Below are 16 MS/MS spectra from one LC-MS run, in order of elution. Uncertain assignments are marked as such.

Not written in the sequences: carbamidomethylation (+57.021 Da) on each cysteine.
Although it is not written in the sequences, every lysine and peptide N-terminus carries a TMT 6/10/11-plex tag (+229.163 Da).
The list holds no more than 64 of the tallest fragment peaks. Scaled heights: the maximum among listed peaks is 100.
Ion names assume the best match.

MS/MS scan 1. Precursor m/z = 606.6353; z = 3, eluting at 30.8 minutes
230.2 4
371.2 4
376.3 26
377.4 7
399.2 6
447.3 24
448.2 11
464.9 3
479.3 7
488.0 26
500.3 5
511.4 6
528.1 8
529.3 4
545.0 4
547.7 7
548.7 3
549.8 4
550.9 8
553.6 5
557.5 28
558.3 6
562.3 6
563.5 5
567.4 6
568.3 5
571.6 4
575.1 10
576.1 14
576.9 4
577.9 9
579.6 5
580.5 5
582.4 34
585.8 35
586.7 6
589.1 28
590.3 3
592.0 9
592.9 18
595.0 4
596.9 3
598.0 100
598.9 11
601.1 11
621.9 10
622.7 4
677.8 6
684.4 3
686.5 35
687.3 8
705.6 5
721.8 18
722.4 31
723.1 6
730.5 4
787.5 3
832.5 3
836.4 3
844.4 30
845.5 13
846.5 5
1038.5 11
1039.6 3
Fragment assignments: 686.5 [b_10++], 844.4 [b_5+], 557.5 [b_8++], 488.0 [y_7++], 376.3 [y_1+], 447.3 [y_2+], 721.8 [b_11++], 845.5 [b_5+ isotope], 621.9 [b_9++], 377.4 [y_1+ isotope], 730.5 [b_4+], 545.0 [y_8++]
Best candidate: QNEENPGDEEAK
Confidence: 0.99

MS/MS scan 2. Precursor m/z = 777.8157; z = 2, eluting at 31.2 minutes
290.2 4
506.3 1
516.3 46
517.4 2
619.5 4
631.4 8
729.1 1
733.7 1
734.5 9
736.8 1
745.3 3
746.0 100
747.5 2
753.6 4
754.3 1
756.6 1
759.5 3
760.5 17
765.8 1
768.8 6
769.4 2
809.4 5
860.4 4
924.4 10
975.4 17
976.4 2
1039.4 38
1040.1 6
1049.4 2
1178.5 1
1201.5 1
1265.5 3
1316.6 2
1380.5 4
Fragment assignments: 516.3 [y_4+], 1039.4 [b_7+], 975.4 [y_8-NH3+], 924.4 [b_6+], 631.4 [y_5+], 768.8 [p-H2O++], 809.4 [b_5+], 290.2 [y_2+], 1380.5 [b_10+], 1265.5 [b_9+], 1049.4 [y_9+], 976.4 [y_8-NH3+ isotope], 517.4 [y_4+ isotope], 506.3 [b_2+]
Best candidate: M[+15.9949]EGMDDDPEDR
Confidence: 0.99

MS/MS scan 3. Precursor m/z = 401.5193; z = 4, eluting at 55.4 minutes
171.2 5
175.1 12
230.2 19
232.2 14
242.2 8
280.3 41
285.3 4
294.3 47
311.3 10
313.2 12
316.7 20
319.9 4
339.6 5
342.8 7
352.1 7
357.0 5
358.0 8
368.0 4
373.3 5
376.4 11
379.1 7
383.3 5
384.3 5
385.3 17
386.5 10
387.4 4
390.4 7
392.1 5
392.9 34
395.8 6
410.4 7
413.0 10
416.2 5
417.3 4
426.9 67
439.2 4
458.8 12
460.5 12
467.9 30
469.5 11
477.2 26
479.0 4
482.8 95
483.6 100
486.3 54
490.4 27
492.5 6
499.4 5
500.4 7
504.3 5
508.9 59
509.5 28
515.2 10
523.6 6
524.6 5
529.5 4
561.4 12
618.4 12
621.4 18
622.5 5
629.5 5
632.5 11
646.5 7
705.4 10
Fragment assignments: 483.6 [b_5++], 426.9 [b_4++], 508.9 [y_9++], 294.3 [b_1++], 477.2 [b_9+++], 385.3 [y_3+], 175.1 [y_1+], 460.5 [y_8++], 376.4 [y_6++], 319.9 [y_5++]
Best candidate: KPPALPRPIR
Confidence: 0.99

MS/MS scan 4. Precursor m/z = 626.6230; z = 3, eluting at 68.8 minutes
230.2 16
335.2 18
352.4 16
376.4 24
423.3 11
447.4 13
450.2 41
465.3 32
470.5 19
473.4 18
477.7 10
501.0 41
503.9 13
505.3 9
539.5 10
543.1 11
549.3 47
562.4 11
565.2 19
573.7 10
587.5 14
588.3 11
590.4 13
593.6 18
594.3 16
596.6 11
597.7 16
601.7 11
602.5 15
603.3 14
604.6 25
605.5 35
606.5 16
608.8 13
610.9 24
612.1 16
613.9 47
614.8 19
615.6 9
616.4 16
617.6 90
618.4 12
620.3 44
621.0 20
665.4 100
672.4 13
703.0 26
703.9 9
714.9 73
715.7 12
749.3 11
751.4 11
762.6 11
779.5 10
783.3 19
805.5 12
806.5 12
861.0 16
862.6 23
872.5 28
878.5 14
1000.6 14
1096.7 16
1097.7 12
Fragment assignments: 665.4 [b_11++], 714.9 [b_12++], 549.3 [y_4+], 620.3 [y_5+], 450.2 [y_3+], 501.0 [b_8++], 465.3 [b_7++], 872.5 [b_6+], 335.2 [y_2+], 878.5 [y_7+], 587.5 [b_3+], 503.9 [y_9++], 749.3 [y_6+]
Best candidate: VEEPGMGAEEAVDCR
Confidence: 0.99

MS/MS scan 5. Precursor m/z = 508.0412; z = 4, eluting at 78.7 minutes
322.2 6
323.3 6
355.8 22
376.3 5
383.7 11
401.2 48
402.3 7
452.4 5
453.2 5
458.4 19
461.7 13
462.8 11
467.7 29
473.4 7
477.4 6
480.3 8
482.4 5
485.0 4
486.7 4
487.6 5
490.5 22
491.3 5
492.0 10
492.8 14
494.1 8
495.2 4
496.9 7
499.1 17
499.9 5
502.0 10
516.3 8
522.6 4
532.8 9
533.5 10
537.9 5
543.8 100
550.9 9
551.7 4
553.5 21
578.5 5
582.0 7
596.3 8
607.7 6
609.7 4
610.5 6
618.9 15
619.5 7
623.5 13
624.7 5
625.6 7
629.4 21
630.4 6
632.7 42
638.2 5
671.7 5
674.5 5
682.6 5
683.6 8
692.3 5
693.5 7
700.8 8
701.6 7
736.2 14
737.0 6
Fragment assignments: 543.8 [b_10+++], 401.2 [y_3+], 632.7 [b_7++], 553.5 [b_5++], 629.4 [y_5+], 623.5 [b_7-H2O++], 383.7 [y_6++], 683.6 [b_2-NH3+], 516.3 [y_4+], 402.3 [y_3+ isotope], 630.4 [y_5+ isotope]
Best candidate: KILYEGTHLDPER
Confidence: 0.90

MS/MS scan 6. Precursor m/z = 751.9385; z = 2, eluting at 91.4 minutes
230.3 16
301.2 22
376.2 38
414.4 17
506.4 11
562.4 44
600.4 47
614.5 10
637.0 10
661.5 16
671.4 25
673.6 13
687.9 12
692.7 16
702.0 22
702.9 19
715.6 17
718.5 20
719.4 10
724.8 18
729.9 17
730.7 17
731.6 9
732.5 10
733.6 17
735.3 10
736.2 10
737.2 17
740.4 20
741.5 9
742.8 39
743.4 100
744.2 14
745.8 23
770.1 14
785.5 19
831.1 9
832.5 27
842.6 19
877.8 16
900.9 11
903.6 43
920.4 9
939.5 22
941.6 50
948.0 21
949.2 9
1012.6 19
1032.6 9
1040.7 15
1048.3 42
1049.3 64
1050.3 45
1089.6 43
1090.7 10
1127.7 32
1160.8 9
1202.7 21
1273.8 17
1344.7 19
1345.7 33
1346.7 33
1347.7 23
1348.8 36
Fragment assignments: 743.4 [p-H2O++], 941.6 [b_8+], 600.4 [b_4+], 562.4 [y_2+], 903.6 [y_6+], 1089.6 [y_8+], 376.2 [y_1+], 1127.7 [b_9+], 832.5 [y_5+], 671.4 [b_5+], 301.2 [b_1+], 1202.7 [y_9+], 718.5 [y_4+], 785.5 [b_6+], 842.6 [b_7+], 414.4 [b_2+], 661.5 [y_3+], 1090.7 [y_8+ isotope], 719.4 [y_4+ isotope], 1032.6 [y_7+]
Best candidate: ALGEANGVWK
Confidence: 0.99

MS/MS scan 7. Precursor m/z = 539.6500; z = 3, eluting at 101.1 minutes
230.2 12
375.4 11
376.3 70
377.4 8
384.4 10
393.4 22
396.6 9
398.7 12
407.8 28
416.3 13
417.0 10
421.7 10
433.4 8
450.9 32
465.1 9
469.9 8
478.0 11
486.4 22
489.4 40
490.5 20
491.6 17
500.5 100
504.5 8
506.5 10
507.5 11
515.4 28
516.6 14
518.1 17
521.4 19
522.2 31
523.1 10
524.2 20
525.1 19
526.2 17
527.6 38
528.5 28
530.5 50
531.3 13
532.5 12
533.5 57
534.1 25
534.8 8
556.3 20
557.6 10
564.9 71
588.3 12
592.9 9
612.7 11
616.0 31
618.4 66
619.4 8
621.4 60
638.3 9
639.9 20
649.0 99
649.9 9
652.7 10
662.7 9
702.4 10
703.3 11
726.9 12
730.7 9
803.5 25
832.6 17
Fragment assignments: 500.5 [b_7++], 564.9 [b_8++], 376.3 [y_1+], 618.4 [y_3+], 621.4 [b_9++], 489.4 [y_2+], 450.9 [b_6++], 522.2 [y_7++], 407.8 [y_5++], 803.5 [b_5+], 465.1 [y_6++], 377.4 [y_1+ isotope], 619.4 [y_3+ isotope]
Best candidate: TFPNNPVELK
Confidence: 0.99

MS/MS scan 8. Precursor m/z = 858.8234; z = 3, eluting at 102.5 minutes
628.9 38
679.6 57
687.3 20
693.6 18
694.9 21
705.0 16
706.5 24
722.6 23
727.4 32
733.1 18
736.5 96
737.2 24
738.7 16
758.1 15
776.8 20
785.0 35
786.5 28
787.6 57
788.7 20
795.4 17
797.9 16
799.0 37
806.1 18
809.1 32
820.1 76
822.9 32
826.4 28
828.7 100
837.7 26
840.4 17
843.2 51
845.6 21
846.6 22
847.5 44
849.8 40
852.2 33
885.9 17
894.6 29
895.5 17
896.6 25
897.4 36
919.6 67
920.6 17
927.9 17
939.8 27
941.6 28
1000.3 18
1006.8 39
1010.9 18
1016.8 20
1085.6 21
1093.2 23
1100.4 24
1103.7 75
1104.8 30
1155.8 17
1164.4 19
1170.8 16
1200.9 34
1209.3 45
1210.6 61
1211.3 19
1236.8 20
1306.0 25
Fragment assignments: 828.7 [b_11++], 736.5 [b_9++], 1103.7 [y_8+], 919.6 [y_6+], 679.6 [b_8++], 787.6 [b_3+], 1006.8 [y_7+], 785.0 [b_10++], 1104.8 [y_8+ isotope], 894.6 [y_14++], 941.6 [b_13++], 1100.4 [b_16++], 788.7 [b_3+ isotope], 693.6 [y_4+], 920.6 [y_6+ isotope], 797.9 [y_12++]
Best candidate: LSKPPFQTNPSPEMVSK
Confidence: 0.99

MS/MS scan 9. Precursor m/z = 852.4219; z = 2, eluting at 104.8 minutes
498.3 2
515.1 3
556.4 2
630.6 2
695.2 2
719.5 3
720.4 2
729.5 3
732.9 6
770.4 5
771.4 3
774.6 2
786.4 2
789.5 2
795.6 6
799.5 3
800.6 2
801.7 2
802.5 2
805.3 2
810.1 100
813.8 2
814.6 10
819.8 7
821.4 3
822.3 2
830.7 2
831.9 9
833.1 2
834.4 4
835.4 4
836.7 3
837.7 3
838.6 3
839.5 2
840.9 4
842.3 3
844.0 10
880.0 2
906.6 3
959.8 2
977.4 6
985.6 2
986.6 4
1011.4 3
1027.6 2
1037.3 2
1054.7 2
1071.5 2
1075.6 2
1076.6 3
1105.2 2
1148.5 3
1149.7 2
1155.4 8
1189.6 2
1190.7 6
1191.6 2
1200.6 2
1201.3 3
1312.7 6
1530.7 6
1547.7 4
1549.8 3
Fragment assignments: 515.1 [y_4+], 799.5 [y_7+], 1148.5 [y_9+], 1075.6 [b_6+], 556.4 [b_2+], 1189.6 [b_7+], 800.6 [y_7+ isotope], 985.6 [y_8+]
Best candidate: YYYWAVNPQDR
Confidence: 0.90

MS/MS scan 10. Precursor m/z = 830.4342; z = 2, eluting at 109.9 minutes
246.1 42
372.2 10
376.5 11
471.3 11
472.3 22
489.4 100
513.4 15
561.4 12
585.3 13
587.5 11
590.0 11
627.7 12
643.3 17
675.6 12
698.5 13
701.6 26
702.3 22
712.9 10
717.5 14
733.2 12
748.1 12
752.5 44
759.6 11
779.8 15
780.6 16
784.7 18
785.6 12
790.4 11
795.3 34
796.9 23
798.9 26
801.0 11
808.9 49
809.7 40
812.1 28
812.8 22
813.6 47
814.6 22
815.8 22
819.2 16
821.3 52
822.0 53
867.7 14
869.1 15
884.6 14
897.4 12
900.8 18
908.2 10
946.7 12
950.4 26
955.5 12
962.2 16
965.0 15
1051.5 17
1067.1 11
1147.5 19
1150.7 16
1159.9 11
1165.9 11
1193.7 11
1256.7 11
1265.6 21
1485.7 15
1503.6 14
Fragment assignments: 821.3 [p-H2O++], 1147.5 [y_10+], 962.2 [y_8+], 1485.7 [b_12+], 513.4 [b_3+], 884.6 [b_6+], 698.5 [b_5+], 1256.7 [b_10+], 372.2 [a_2+]
Best candidate: GLINAWTAAENDR
Confidence: 0.99

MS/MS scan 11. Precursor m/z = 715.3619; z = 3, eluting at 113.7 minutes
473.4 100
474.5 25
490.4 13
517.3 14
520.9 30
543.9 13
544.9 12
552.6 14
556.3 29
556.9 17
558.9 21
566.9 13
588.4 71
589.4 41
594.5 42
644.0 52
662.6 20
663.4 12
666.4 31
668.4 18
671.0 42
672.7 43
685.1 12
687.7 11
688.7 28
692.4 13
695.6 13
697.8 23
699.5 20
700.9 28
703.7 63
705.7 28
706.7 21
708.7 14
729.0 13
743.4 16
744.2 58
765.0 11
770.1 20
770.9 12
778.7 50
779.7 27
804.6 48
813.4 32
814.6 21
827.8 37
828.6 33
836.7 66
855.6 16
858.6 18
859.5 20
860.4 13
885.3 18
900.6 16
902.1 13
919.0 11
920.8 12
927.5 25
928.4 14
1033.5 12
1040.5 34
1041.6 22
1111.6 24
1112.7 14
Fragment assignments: 473.4 [y_2+], 588.4 [y_3+], 836.7 [b_13++], 778.7 [b_12++], 804.6 [y_5+], 671.0 [b_10++], 1040.5 [b_7+], 813.4 [b_4+], 666.4 [b_3+ or y_11++], 520.9 [b_7++], 556.3 [b_8++], 927.5 [b_6+], 474.5 [y_2+ isotope], 1111.6 [b_8+], 1041.6 [b_7+ isotope], 814.6 [b_4+ isotope], 770.1 [b_12-H2O++], 928.4 [b_6+ isotope], 1112.7 [b_8+ isotope], 517.3 [y_7++], 1033.5 [y_7+]
Best candidate: CYLFGGLANDSEDPK
Confidence: 0.99

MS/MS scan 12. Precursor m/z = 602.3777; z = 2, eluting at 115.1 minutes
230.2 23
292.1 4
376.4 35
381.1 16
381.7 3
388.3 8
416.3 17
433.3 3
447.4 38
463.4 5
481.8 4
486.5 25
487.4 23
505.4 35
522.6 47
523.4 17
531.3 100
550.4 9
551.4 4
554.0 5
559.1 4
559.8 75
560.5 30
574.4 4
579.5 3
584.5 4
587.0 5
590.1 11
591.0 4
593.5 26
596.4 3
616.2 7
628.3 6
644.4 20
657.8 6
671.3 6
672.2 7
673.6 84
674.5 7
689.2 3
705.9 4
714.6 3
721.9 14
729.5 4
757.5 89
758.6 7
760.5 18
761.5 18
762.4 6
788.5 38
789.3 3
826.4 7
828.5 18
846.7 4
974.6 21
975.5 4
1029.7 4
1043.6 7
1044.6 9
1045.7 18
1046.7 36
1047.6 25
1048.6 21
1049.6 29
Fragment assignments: 531.3 [b_3+], 673.6 [y_4+], 376.4 [y_1+], 560.5 [y_3+], 593.5 [p-H2O++], 644.4 [b_4+], 828.5 [b_6+], 416.3 [b_2-H2O+], 674.5 [y_4+ isotope], 463.4 [y_2+]
Best candidate: FGPLPSK
Confidence: 0.50

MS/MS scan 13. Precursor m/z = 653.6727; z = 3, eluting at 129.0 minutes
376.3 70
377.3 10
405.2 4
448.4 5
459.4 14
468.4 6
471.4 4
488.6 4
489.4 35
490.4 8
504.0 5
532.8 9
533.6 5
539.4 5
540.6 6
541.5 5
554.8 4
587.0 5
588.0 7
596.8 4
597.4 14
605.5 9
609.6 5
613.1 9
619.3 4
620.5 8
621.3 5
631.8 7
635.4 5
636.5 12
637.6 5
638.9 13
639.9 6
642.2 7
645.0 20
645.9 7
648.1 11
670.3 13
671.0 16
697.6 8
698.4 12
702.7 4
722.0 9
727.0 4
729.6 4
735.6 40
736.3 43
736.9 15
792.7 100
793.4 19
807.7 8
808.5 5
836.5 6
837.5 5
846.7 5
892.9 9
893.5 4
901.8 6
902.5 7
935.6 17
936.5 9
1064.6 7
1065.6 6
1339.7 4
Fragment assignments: 792.7 [b_11++], 376.3 [y_1+], 736.3 [b_10++], 735.6 [y_4+], 489.4 [y_2+], 935.6 [b_6+], 459.4 [b_6-H2O++], 670.3 [b_9++], 636.5 [b_3+], 648.1 [p-H2O+++], 377.3 [y_1+ isotope], 532.8 [b_7++], 613.1 [y_8++ or b_8++], 936.5 [b_6+ isotope], 490.4 [y_2+ isotope], 620.5 [y_3+], 1064.6 [b_7+], 1065.6 [b_7+ isotope], 468.4 [b_6++], 836.5 [b_5+], 448.4 [y_5++], 637.6 [b_3+ isotope], 1339.7 [b_9+], 727.0 [b_10-H2O++]
Best candidate: YGWVTVECDMLK
Confidence: 0.99

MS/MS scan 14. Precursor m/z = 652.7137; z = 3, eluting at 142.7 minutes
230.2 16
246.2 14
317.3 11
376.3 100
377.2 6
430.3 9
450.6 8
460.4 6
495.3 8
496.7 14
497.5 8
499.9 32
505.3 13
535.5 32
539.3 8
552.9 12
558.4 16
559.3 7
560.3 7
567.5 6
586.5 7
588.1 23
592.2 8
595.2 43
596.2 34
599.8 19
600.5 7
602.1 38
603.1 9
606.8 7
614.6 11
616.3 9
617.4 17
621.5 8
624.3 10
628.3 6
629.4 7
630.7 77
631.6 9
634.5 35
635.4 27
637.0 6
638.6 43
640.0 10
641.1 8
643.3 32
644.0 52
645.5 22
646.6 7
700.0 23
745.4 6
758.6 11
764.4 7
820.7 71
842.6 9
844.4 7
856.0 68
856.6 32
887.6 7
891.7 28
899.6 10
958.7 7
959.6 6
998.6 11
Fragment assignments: 820.7 [b_14++], 856.0 [b_15++], 499.9 [b_8++], 535.5 [b_9++], 891.7 [b_16++], 700.0 [b_12++], 645.5 [y_6+], 599.8 [b_10++], 558.4 [y_5+], 246.2 [y_2+], 998.6 [b_8+], 758.6 [y_7+], 317.3 [y_3+], 614.6 [y_12++ or b_4+], 899.6 [b_7+], 430.3 [y_4+], 842.6 [b_6+], 958.7 [y_9+], 646.6 [y_6+ isotope], 887.6 [y_8+], 559.3 [y_5+ isotope], 586.5 [a_4+], 628.3 [y_6-NH3+]
Best candidate: TIGLDIGVAEISQLAAR
Confidence: 0.90

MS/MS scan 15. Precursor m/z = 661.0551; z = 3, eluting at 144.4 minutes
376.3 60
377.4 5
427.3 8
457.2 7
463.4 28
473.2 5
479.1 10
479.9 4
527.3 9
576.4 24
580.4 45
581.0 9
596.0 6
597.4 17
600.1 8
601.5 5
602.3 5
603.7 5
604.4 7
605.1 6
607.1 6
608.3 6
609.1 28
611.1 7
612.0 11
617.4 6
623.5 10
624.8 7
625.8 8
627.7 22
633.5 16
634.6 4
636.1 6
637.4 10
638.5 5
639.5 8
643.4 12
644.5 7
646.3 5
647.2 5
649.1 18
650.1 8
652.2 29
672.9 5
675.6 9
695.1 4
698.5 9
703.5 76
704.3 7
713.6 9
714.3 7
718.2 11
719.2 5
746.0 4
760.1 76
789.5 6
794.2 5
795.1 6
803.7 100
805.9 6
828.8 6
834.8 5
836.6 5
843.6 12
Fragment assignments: 803.7 [b_12++], 760.1 [b_11++], 703.5 [b_10++], 376.3 [y_1+], 580.4 [b_8++], 463.4 [y_2+], 576.4 [y_3+], 675.6 [y_4+], 377.4 [y_1+ isotope]
Best candidate: NVFQLEQAFVLSK
Confidence: 0.90

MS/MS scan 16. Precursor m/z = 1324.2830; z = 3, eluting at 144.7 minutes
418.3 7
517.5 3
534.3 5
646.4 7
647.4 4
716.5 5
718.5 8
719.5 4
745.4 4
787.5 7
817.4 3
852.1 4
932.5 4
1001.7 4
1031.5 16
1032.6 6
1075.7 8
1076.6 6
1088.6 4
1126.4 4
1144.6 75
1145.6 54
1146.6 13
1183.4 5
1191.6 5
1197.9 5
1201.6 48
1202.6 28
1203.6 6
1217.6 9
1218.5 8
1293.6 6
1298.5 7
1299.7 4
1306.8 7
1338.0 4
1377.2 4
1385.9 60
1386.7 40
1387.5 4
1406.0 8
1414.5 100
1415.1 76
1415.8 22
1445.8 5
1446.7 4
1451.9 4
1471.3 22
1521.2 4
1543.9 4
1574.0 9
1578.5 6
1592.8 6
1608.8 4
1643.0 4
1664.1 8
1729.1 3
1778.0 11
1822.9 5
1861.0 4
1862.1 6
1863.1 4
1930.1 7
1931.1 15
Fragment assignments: 1414.5 [y_25++], 1144.6 [b_8+], 1385.9 [y_24++], 1145.6 [b_8+ isotope], 1201.6 [b_9+], 1202.6 [b_9+ isotope], 1031.5 [b_7+], 1217.6 [y_10+], 1406.0 [y_25-NH3++], 1075.7 [b_18++], 1218.5 [y_10+ isotope], 418.3 [y_3+], 1298.5 [b_10+], 646.4 [y_5+], 1032.6 [b_7+ isotope], 1592.8 [y_13+], 1445.8 [y_12+], 932.5 [b_6+], 1088.6 [y_9+], 745.4 [y_6+], 1446.7 [y_12+ isotope], 647.4 [y_5+ isotope], 817.4 [b_5+]
Best candidate: EESLEDVLGPPPDNDDVVNDFDIEDEVVEVENR
Confidence: 0.90

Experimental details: Source organism: Homo sapiens. The protease here was trypsin. MS instrument: Orbitrap Fusion Lumos | fragmentation: CID. Fragments were measured at unit resolution, so match them within 0.5 m/z.